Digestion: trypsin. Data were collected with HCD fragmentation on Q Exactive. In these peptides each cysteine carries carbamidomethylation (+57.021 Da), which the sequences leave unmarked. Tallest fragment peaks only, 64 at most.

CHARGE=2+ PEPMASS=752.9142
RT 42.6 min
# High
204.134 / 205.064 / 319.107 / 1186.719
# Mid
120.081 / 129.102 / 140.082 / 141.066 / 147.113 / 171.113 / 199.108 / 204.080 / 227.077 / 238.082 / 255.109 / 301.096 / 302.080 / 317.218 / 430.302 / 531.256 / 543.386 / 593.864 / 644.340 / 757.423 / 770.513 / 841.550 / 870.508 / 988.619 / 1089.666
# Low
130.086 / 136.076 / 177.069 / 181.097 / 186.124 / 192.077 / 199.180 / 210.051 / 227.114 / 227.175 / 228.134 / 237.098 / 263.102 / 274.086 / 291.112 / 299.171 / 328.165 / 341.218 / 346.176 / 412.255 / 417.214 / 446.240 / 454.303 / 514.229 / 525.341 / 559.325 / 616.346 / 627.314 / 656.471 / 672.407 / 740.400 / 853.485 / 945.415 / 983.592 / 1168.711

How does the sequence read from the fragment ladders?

Precursor: m/z 752.9142; charge: 2+; neutral mass: 1503.814 Da.

The y series goes from the C-terminus, and its starting value is water plus a proton (19.018):
y1 147.113: +128.095 = K
y2 204.134: +57.021 = G
y3 317.218: +113.084 = L/I
y4 430.302: +113.084 = L/I
y5 543.386: +113.084 = L/I
y6 656.471: +113.085 = L/I
y7 770.513: +114.042 = N
y8 841.550: +71.037 = A
y9 988.619: +147.069 = F
y10 1089.666: +101.047 = T
y11 1186.719: +97.053 = P
How far from the last y ion to MH+? 318.10 = an unassigned stretch

b series, N-terminal end first, starting from the mass of a proton (1.007):
b2 205.064: +204.057 = a gap, perhaps G + M(+15.99)
b3 319.107: +114.043 = N

These steps get as far as (204.057 Da)NPTFANLLLLGK, leaving the gaps open. Leu and Ile weigh the same, so both are written L.

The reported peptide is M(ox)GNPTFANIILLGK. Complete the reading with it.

204.057: M(ox)G, 204.057 by calculation
Its calculated mass is 1503.812 Da, and the precursor gives 1503.814.

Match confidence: 99%
Fragment annotation:
  147.11 y1
  204.13 y2
  317.22 y3
  430.30 y4
  543.39 y5
  656.47 y6
  770.51 y7
  841.55 y8
  988.62 y9
  1089.67 y10
  1186.72 y11
  593.86 y11++
  205.06 b2
  319.11 b3
  129.10 y1-H2O
  130.09 y1-NH3
  186.12 y2-H2O
  1168.71 y11-H2O
  141.07 b2-CH4SO
  255.11 b3-CH4SO
  301.10 b3-H2O
  302.08 b3-NH3
  945.42 b9-NH3
  177.07 a2
  291.11 a3
  171.11 int LG
  181.10 int PT-H2O
  199.11 int PT
  199.18 int II-CO
  227.18 int II
  228.13 int NI
  299.17 int ANI
  328.17 int PTF-H2O
  341.22 int NII
  346.18 int PTF
  412.26 int ANII
  417.21 int PTFA
  446.24 int FANI
  454.30 int NIIL
  531.26 int PTFAN
  644.34 int PTFANI
  120.08 imm(F)